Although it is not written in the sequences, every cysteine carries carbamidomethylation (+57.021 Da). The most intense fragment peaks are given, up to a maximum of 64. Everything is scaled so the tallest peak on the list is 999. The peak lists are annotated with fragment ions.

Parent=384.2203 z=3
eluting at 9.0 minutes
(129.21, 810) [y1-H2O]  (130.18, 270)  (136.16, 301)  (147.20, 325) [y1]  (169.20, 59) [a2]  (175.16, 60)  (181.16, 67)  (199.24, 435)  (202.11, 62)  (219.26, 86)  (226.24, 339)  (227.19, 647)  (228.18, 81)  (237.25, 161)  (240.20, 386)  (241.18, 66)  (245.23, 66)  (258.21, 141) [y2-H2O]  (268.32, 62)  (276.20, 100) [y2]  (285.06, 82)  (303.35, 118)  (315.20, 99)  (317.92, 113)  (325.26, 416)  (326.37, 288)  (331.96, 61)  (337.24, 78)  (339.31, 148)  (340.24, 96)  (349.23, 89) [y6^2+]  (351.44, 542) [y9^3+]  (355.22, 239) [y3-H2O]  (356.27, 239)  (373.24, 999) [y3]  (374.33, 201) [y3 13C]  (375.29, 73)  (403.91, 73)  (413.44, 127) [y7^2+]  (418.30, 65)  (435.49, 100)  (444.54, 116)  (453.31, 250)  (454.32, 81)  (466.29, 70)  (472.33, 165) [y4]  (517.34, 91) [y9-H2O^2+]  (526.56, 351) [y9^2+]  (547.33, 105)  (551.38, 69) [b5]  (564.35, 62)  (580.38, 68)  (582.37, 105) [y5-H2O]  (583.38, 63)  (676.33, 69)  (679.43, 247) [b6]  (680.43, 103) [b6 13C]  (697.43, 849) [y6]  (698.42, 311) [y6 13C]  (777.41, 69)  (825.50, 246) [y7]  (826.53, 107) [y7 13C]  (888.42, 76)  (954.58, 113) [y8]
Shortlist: {"VPEKPQVPEK": "99%"}
Mods: none
Matched intensity: 51%
Bond coverage: 9 of 9
Protein: Titin (TTN, Q8WZ42)
Location: 11835-11844
Protein's organism: Homo sapiens
Measured neutral mass: 1149.639 Da
Residues whose order the peaks leave open: none

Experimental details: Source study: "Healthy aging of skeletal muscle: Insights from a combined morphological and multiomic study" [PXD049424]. Organism of origin: Homo sapiens. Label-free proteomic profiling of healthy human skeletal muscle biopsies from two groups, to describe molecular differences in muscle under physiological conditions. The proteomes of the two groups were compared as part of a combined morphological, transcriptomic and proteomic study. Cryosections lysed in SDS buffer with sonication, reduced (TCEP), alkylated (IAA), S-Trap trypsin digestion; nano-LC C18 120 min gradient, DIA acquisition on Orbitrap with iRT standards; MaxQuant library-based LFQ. Conditions of this sample: material: skeletal muscle biopsy; clinical group: healthy (no neuromuscular disorder); extract: whole tissue protein lysate, tryptic digest. The peptides come from proteins digested with trypsin. Note that the data were acquired on Orbitrap Fusion Lumos with HCD fragmentation. Fragments were measured at unit resolution, so match them within 0.5 m/z.